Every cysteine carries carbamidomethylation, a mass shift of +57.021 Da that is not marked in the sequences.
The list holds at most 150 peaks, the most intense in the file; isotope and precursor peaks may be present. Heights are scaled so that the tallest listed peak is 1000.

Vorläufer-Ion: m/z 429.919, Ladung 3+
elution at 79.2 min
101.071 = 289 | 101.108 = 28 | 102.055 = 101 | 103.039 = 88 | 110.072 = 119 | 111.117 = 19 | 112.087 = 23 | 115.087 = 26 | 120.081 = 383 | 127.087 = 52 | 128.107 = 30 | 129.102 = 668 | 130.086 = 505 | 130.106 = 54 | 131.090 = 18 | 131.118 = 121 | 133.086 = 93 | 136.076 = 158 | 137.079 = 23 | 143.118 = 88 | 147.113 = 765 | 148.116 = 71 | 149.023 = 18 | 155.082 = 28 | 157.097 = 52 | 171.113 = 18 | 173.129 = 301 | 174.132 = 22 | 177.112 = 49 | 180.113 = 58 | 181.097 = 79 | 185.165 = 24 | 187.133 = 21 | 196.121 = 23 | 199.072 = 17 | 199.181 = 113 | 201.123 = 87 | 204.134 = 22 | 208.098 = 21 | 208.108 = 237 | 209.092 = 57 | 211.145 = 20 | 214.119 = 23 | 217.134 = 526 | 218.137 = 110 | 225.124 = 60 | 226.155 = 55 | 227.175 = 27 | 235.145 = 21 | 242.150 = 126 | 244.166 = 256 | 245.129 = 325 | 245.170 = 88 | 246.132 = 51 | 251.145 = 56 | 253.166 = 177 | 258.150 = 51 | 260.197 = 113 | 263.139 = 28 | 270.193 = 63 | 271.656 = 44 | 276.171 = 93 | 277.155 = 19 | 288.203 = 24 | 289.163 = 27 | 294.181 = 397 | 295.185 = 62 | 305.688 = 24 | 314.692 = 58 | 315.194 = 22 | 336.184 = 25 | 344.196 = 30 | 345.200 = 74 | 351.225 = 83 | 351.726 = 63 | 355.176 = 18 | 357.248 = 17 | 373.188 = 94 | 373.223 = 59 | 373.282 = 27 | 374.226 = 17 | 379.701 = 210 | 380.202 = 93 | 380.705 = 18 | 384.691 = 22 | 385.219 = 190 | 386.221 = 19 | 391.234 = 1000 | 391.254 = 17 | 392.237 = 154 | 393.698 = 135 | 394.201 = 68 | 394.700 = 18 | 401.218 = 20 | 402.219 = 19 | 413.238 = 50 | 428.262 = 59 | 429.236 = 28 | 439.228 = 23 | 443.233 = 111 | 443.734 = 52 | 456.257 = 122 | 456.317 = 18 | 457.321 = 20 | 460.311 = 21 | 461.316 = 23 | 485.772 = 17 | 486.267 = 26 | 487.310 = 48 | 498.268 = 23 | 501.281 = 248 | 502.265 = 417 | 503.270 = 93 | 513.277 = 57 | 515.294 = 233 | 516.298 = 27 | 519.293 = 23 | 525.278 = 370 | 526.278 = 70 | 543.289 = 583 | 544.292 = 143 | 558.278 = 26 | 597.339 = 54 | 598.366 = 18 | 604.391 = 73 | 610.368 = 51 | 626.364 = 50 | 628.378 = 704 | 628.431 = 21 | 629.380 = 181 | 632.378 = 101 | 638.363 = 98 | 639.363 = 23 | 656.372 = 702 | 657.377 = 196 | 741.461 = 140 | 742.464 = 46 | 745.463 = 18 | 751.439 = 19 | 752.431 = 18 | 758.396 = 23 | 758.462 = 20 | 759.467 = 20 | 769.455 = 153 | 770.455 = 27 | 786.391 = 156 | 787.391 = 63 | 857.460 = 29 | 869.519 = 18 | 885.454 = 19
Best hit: IRDASLLQPFK 99%
Modified residues: none
Chemical formula: C59H98N16O16
Calculated mass: 1286.7347 Da
Intensity explained: 72%
Bonds covered: 9 of 10
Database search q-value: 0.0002
Source protein: NAD kinase (Nadk, P58058)
Location: 113-123
Neutral mass: 1286.735 Da
Order taken from the database: I1-R2
Ion assignments: 101.071 (immonium Q), 101.108 (immonium K), 112.087 (immonium R-NH3), 120.081 (immonium F), 127.087 (b2-NH3++), 129.102 (y1-H2O+), 130.086 (y1-NH3+), 130.106 (y1-H2O+ iso1), 131.090 (y1-NH3+ iso1), 147.113 (y1+), 148.116 (y1+ iso1), 173.129 (internal SL-CO), 174.132 (internal SL-CO iso1), 196.121 (y3++), 199.181 (internal LL-CO), 201.123 (internal SL), 217.134 (internal PF-CO), 218.137 (internal PF-CO iso1), 227.175 (internal LL), 242.150 (internal LQ), 245.129 (internal PF), 246.132 (internal PF iso1), 253.166 (b2-NH3+), 263.139 (b5-H2O++), 270.193 (b2+), 276.171 (y2-H2O+), 277.155 (y2-NH3+), 294.181 (y2+), 295.185 (y2+ iso1), 373.188 (internal QPF), 373.223 (y3-H2O+), 374.226 (y3-H2O+ iso1), 385.219 (b3+), 386.221 (b3+ iso1), 391.234 (y3+), 392.237 (y3+ iso1), 428.262 (a4+), 439.228 (b4-NH3+), 456.257 (b4+), 501.281 (y4-H2O+), 502.265 (y4-NH3+), 503.270 (y4-NH3+ iso1), 515.294 (a5+), 516.298 (a5+ iso1), 519.293 (y4+), 525.278 (b5-H2O+), 526.278 (b5-H2O+ iso1), 543.289 (b5+), 544.292 (b5+ iso1), 628.378 (a6+), 629.380 (a6+ iso1), 632.378 (y5+), 638.363 (b6-H2O+), 639.363 (b6-H2O+ iso1), 656.372 (b6+), 657.377 (b6+ iso1), 741.461 (a7+), 742.464 (a7+ iso1), 745.463 (y6+), 751.439 (b7-H2O+), 752.431 (b7-NH3+), 769.455 (b7+), 770.455 (b7+ iso1)

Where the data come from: Sample: Mus musculus. Recorded for this sample: fraction: SAX fraction pH 11. Proteins were cut into peptides with trypsin. The technique used to fragment the peptides was HCD.